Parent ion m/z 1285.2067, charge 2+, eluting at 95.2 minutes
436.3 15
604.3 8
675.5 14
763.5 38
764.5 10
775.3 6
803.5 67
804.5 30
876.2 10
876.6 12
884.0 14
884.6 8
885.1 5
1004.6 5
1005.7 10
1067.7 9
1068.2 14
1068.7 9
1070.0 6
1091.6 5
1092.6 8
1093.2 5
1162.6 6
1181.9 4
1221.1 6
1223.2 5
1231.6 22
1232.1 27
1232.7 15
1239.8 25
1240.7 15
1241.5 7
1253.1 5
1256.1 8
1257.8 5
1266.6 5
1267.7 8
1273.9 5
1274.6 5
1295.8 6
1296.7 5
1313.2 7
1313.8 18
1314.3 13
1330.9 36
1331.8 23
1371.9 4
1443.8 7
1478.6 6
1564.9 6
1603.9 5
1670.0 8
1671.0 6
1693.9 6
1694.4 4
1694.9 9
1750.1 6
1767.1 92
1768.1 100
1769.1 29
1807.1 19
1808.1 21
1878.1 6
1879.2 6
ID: (tmtpro)-MPAAQPPELPEVELPTNK(tmtpro), probability 99%
Calculated monoisotopic mass: 2568.4119 Da | Error: -5.1 ppm | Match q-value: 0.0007 | Cleavage: one end was not made by the enzyme | Residues whose order the peaks leave open: P2-A3, P7-E8, P10-V12, P15-K18
Assignments:
436.3 15 b1
604.3 8 b3
675.5 14 b4
763.5 38 y4
764.5 10 y4 isotope
775.3 6 ?
803.5 67 b5
804.5 30 b5 isotope
876.2 10 ?
876.6 12 y5
884.0 14 y13(2+)
884.6 8 ?
885.1 5 ?
1004.6 5 ?
1005.7 10 y6
1067.7 9 y17(2+)
1068.2 14 ?
1068.7 9 ?
1070.0 6 ?
1091.6 5 ?
1092.6 8 ?
1093.2 5 ?
1162.6 6 ?
1181.9 4 ?
1221.1 6 ?
1223.2 5 ?
1231.6 22 ?
1232.1 27 ?
1232.7 15 ?
1239.8 25 b9
1240.7 15 b9 isotope
1241.5 7 ?
1253.1 5 ?
1256.1 8 ?
1257.8 5 ?
1266.6 5 ?
1267.7 8 ?
1273.9 5 ?
1274.6 5 ?
1295.8 6 ?
1296.7 5 ?
1313.2 7 ?
1313.8 18 y9-NH3
1314.3 13 ?
1330.9 36 y9
1331.8 23 y9 isotope
1371.9 4 ?
1443.8 7 y10
1478.6 6 ?
1564.9 6 b12
1603.9 5 ?
1670.0 8 y12
1671.0 6 y12 isotope
1693.9 6 b13
1694.4 4 ?
1694.9 9 ?
1750.1 6 y13-NH3
1767.1 92 y13
1768.1 100 y13 isotope
1769.1 29 ?
1807.1 19 b14
1808.1 21 b14 isotope
1878.1 6 y14-NH3
1879.2 6 y14-NH3 isotope

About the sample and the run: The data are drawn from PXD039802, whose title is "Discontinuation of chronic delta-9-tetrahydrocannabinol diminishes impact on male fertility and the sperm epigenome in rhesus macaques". The origin of the sample is Macaca mulatta. Recorded for this sample: run type: fraction series; material: seminal fluid; mixed conditions: pre-THC, moderate THC, heavy THC and post-discontinuation samples plus pooled reference. The sample was digested using trypsin. The peptides were measured on Orbitrap Fusion. Fragment tolerance: 0.5 m/z.